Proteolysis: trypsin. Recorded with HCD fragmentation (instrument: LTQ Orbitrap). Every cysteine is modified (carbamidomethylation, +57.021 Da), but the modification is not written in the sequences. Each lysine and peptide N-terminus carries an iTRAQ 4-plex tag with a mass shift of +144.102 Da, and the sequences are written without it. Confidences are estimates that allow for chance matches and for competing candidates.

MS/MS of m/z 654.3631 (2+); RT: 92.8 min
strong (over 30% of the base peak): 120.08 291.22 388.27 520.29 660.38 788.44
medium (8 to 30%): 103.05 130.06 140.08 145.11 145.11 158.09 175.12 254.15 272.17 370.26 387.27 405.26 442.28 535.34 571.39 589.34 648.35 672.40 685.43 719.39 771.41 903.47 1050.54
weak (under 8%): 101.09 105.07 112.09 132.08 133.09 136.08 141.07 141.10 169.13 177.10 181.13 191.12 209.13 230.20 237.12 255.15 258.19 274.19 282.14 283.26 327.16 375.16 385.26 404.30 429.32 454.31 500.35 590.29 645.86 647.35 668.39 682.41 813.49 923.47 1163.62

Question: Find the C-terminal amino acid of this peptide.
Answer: That is arginine (R).

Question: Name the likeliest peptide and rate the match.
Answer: LFDQAFGLPR
Confidence in the match: very high, 99%

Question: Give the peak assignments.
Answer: 175.12 y1; 272.17 y2; 385.26 y3; 442.28 y4; 589.34 y5; 660.38 y6; 788.44 y7; 903.47 y8; 1050.54 y9; 258.19 b1; 405.26 b2; 520.29 b3; 648.35 b4; 719.39 b5; 923.47 b7; 158.09 y1-NH3; 255.15 y2-NH3; 771.41 y7-NH3; 230.20 a1; 112.09 R-NH3 immonium; 120.08 F immonium; 145.11 whole tag

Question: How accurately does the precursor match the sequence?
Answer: theoretical_mz=654.3651; error=-3.0 ppm.

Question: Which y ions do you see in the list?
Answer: y1, y2, y3, y4, y5, y6, y7, y8 and y9.

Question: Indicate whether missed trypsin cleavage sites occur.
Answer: None were missed.